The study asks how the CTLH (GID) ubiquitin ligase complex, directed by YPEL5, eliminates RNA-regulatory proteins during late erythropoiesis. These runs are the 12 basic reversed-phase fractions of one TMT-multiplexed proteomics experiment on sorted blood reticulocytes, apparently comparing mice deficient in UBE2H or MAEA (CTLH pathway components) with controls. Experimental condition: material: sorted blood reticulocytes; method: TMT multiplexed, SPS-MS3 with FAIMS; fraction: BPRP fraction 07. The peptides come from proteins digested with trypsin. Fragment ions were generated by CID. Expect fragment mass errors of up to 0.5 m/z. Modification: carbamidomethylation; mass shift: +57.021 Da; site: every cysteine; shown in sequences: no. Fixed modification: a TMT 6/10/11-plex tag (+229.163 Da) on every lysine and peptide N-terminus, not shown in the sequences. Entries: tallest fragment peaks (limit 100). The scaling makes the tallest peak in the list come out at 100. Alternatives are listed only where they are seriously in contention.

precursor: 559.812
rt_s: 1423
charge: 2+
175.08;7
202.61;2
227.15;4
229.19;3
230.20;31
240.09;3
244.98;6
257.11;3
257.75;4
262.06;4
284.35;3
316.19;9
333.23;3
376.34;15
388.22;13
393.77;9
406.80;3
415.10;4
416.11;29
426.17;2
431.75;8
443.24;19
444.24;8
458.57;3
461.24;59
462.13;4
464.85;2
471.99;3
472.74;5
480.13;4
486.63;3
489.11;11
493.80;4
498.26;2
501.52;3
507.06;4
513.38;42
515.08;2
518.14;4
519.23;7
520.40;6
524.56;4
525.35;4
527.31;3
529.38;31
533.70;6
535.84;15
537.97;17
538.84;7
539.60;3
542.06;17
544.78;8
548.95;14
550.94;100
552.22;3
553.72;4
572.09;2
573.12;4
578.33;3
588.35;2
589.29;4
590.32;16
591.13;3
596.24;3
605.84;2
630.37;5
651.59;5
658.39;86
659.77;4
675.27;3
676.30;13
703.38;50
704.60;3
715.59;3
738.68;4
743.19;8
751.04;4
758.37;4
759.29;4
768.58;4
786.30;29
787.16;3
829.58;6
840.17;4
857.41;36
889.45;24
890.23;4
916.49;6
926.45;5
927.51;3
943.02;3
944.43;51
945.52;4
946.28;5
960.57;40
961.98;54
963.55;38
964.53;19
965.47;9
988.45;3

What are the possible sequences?
WLEQASR (high)

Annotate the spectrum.
550.94 (parent-18^2); 658.39 (b3); 461.24 (y4); 944.43 (b6); 703.38 (y6); 857.41 (b5); 529.38 (b2); 416.11 (b1); 786.30 (b4); 443.24 (y4-18); 590.32 (y5); 388.22 (a1); 316.19 (y3-17); 175.08 (y1); 630.37 (a3); 926.45 (b6-18); 262.06 (y2); 462.13 (y4 13C); 945.52 (b6 13C); 333.23 (y3); 591.13 (y5 13C); 787.16 (b4 13C)